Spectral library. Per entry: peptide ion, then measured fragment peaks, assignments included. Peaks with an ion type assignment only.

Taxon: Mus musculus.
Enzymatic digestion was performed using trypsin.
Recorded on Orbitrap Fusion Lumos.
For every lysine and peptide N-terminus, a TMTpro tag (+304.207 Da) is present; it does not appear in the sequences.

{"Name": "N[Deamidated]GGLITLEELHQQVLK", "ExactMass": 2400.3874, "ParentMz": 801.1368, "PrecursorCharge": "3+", "mz": [110.0705, 187.1428, 215.1380, 223.1542, 241.0804, 243.1328, 251.1490, 259.0919, 266.1235, 305.2132, 344.1804, 356.1924, 372.1753, 379.2097, 420.2399, 451.3185, 477.2624, 493.2484, 534.2828, 564.4025, 576.8571, 619.3725, 647.3660, 663.4699, 760.4504, 773.5175, 774.5021, 791.5284, 843.4877, 861.4965, 902.5624, 919.4998, 919.5872, 946.5917, 956.5707, 974.5814, 991.5762, 1056.6442, 1085.6147, 1103.6221, 1169.7233, 1170.7283, 1232.6658, 1317.7506, 1345.7469, 1482.8096, 1610.8687, 1738.9258, 1951.0701], "int": [59, 4, 9, 5, 4, 8, 9, 6, 17, 27, 9, 6, 8, 7, 100, 91, 5, 5, 5, 93, 4, 9, 38, 51, 58, 8, 22, 60, 22, 51, 23, 6, 44, 4, 33, 24, 9, 53, 5, 30, 4, 6, 43, 4, 38, 15, 22, 18, 7], "assignment": ["imm. H", "int(IT-CO)", "int(IT)", "int(LH-CO)", "int(EE-H2O)", "int(LE)", "int(LH)", "int(EE)", "int(HQ)", "whole tag", "int(TLE)", "int(QQV)", "int(LEE)", "int(LHQ)", "b1", "y1", "b2", "int(HQQV)", "b3", "y2", "y7-NH3++", "a4", "b4", "y3", "b5", "y4-H2O", "y4-NH3", "y4", "b6-H2O", "b6", "y5-NH3", "b14++", "y5", "a7", "b7-H2O", "b7", "y15++", "y6", "b8-H2O", "b8", "y7", "y7 M+1", "b9", "a10", "b10", "b11", "b12", "b13", "b15"]}
Certainty: confident

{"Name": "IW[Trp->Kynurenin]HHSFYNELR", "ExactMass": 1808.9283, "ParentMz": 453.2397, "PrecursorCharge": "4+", "mz": [110.0711, 112.0867, 120.0807, 136.0755, 158.0921, 175.1189, 207.0873, 216.0972, 225.0977, 244.0926, 247.1297, 271.1761, 275.1245, 288.2025, 305.2139, 357.1756, 372.1663, 373.2188, 390.3027, 399.2341, 417.2447, 418.2979, 432.7421, 513.2771, 514.2609, 531.2875, 608.3717, 640.3292, 677.3238, 694.3495, 717.4351, 727.4189, 745.4290, 824.3881, 854.4938, 882.4882, 911.4221, 928.4478, 941.5253, 951.5101, 969.5206, 1088.5920, 1098.5785, 1116.5892], "int": [53, 4, 41, 100, 10, 46, 6, 3, 12, 5, 4, 8, 12, 48, 22, 2, 3, 4, 21, 10, 23, 24, 3, 2, 24, 38, 19, 2, 15, 10, 14, 6, 28, 3, 30, 15, 7, 6, 5, 30, 31, 8, 11, 8], "assignment": ["imm. H", "imm. R-NH3", "imm. F", "imm. Y", "y1-NH3", "y1", "int(HS-H2O)", "int(NE-CO)", "int(HS)", "int(NE)", "int(HH-CO)", "y2-NH3", "int(HH)", "y2", "whole tag", "int(NEL)", "int(HSF)", "b3++", "a1", "y3-H2O", "y3", "b1", "b4-H2O++", "y4-H2O", "y4-NH3", "y4", "b2", "b7++", "y5-NH3", "y5", "a3", "b3-H2O", "b3", "y6-NH3", "a4", "b4", "y7-NH3", "y7", "a5", "b5-H2O", "b5", "a6", "b6-H2O", "b6"]}
Certainty: fairly confident

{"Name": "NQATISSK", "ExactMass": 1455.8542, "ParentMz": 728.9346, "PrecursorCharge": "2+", "mz": [305.2139, 391.2607, 419.2569, 451.3191, 519.3209, 538.3521, 547.3155, 590.3571, 618.3527, 625.3834, 691.4075, 701.3907, 719.4000, 738.4664, 804.4914, 814.4749, 832.4838, 839.5156, 910.5512, 919.5171, 988.5369, 1006.5468, 1020.6013, 1021.5840, 1038.6094], "int": [60, 12, 59, 50, 24, 48, 64, 15, 70, 100, 15, 20, 88, 40, 14, 28, 69, 46, 35, 37, 11, 15, 8, 8, 17], "assignment": ["whole tag", "a1", "b1", "y1", "a2", "y2", "b2", "a3", "b3", "y3", "a4", "b4-H2O", "b4", "y4", "a5", "b5-H2O", "b5", "y5", "y6", "b6", "b7-H2O", "b7", "y7-H2O", "y7-NH3", "y7"]}
Certainty: confident